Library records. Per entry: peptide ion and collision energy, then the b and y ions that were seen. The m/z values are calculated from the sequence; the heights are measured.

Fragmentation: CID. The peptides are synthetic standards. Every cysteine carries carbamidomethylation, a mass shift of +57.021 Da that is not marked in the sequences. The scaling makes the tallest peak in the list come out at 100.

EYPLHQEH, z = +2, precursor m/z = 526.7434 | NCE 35
[156.077, 5] = y1
[275.622, 3] = y4(2+)
[285.119, 2] = y2
[293.113, 20] = b2
[380.690, 100] = y6(2+)
[390.166, 2] = b3
[413.178, 5] = y3
[449.209, 6] = b7(2+)
[462.222, 2] = y7(2+)
[503.250, 5] = b4
[550.237, 10] = y4
[640.309, 4] = b5
[663.321, 2] = y5
[760.374, 67] = y6
[768.367, 2] = b6
[897.410, 9] = b7

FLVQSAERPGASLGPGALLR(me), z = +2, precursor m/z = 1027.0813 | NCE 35
[302.219, 2] = y2
[360.228, 3] = b3
[415.303, 2] = y3
[486.340, 3] = y4
[488.287, 2] = b4
[561.835, 4] = y12(2+)
[575.319, 2] = b5
[622.325, 4] = b12(2+)
[640.414, 63] = y6
[646.356, 2] = b6
[678.867, 3] = b13(2+)
[697.436, 12] = y7
[707.378, 1] = b14(2+)
[739.926, 3] = y15(2+)
[775.398, 4] = b7
[783.442, 5] = y16(2+)
[784.415, 4] = b16(2+)
[810.520, 7] = y8
[847.471, 2] = y17(2+)
[876.476, 9] = b18(2+)
[897.005, 7] = y18(2+)
[897.552, 20] = y9
[931.500, 45] = b8
[933.018, 5] = b19(2+)
[953.547, 3] = y19(2+)
[968.589, 7] = y10
[1085.574, 8] = b10
[1122.663, 100] = y12
[1156.611, 10] = b11
[1243.643, 5] = b12
[1278.764, 6] = y13
[1356.727, 18] = b13
[1413.749, 17] = b14
[1478.844, 3] = y15
[1510.801, 2] = b15
[1567.823, 2] = b16
[1638.860, 11] = b17
[1751.944, 14] = b18
[1793.003, 7] = y18
[1865.028, 30] = b19

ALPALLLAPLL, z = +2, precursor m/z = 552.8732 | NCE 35
[185.128, 3] = b2
[245.186, 3] = y2
[282.181, 4] = b3
[342.239, 100] = y3
[353.218, 3] = b4
[413.276, 81] = y4
[466.302, 33] = b5
[526.360, 61] = y5
[579.386, 66] = b6
[639.444, 30] = y6
[692.471, 92] = b7
[752.528, 2] = y7
[763.508, 21] = b8
[860.560, 3] = b9
[920.618, 3] = y9
[973.644, 12] = b10

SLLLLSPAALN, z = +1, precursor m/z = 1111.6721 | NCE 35
[485.272, 22] = y5
[572.304, 12] = y6
[627.408, 5] = b6
[685.388, 3] = y7
[795.497, 7] = b8
[798.472, 10] = y8
[866.535, 48] = b9
[911.556, 2] = y9
[979.619, 100] = b10

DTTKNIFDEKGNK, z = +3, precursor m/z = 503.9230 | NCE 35
[147.113, 1] = y1
[217.082, 12] = b2
[261.156, 5] = y2
[280.637, 5] = b5(2+)
[288.161, 3] = y5(2+)
[318.130, 24] = b3
[345.674, 10] = y6(2+)
[446.272, 7] = y4
[468.227, 3] = b8(2+)
[475.751, 2] = y8(2+)
[532.772, 6] = y9(2+)
[560.267, 15] = b5
[575.315, 2] = y5
[596.796, 25] = b10(2+)
[625.307, 4] = b11(2+)
[647.344, 100] = y11(2+)
[673.352, 2] = b6
[682.328, 9] = b12(2+)
[690.342, 6] = y6
[697.867, 19] = y12(2+)
[950.494, 3] = y8
[1064.490, 1] = b9

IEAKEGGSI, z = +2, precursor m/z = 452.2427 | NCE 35
[219.134, 2] = y2
[243.134, 39] = b2
[314.171, 4] = b3
[386.695, 5] = b8(2+)
[395.701, 2] = y8(2+)
[442.266, 1] = b4
[462.219, 1] = y5
[590.314, 7] = y6
[661.352, 100] = y7
[685.352, 2] = b7
[772.384, 11] = b8
[790.394, 14] = y8

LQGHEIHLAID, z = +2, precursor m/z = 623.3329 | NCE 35
[341.200, 44] = y6(2+)
[408.212, 8] = b7(2+)
[464.754, 20] = b8(2+)
[500.272, 100] = b9(2+)
[502.762, 4] = y9(2+)
[556.814, 48] = b10(2+)
[565.273, 4] = b5
[815.416, 8] = b7
[928.500, 8] = b8
[999.537, 12] = b9
[1004.516, 8] = y9